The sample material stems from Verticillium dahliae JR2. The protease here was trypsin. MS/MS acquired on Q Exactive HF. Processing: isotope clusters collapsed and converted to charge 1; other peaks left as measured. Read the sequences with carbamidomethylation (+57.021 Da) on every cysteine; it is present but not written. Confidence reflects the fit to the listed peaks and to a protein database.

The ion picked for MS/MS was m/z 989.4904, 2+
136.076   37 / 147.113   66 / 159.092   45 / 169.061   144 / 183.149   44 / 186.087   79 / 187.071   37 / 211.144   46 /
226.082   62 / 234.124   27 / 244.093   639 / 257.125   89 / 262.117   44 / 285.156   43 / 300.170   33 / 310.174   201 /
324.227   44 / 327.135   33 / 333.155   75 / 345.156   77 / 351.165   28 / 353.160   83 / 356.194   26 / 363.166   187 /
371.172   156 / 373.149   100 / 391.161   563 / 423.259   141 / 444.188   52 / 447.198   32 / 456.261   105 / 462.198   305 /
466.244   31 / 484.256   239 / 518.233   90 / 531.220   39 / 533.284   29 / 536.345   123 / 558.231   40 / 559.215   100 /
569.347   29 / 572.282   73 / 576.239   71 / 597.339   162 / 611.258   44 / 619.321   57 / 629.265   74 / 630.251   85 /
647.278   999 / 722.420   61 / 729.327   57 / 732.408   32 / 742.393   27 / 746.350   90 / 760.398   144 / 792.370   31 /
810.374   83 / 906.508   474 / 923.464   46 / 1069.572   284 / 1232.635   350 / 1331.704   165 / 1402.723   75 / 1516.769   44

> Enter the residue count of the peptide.
17 residues.

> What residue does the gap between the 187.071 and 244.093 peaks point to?
The step is 57.022; glycine (G) has residue mass 57.021 and matches it.

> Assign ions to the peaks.
  147.11 y1
  310.17 y2
  423.26 y3
  536.35 y4
  722.42 y5
  906.51 y7
  1069.57 y8
  1232.64 y9
  1331.70 y10
  187.07 b2
  244.09 b3
  391.16 b4
  462.20 b5
  576.24 b6
  647.28 b7
  746.35 b8
  169.06 b2-H2O
  226.08 b3-H2O
  373.15 b4-H2O
  444.19 b5-H2O
  558.23 b6-H2O
  559.22 b6-NH3
  629.27 b7-H2O
  630.25 b7-NH3
  729.33 b8-NH3
  363.17 a4
  186.09 int AN
  257.13 int ANA
  262.12 int GGF
  285.16 int NAV
  300.17 int WI
  327.14 int YY
  333.16 int FAN
  353.16 int PSW-H2O
  356.19 int ANAV
  371.17 int PSW
  484.26 int PSWI
  597.34 int PSWII
  760.40 int PSWIIY
  136.08 imm(Y)
  159.09 imm(W)

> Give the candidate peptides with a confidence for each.
[+42.0106]-SGGFANAVYYPSWIIYK - very high, 99%

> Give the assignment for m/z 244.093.
Assignment for m/z 244.093: b3, i.e. the first 3 residues (SGG), charge 1+.

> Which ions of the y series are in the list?
y1, y2, y3, y4, y5, y7, y8, y9 and y10.

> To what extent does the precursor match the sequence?
Theoretical m/z = 989.4909, thus error = -0.5 ppm.

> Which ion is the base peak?
That's b7 at m/z 647.278, in other words the first 7 residues (SGGFANA), charge 1+.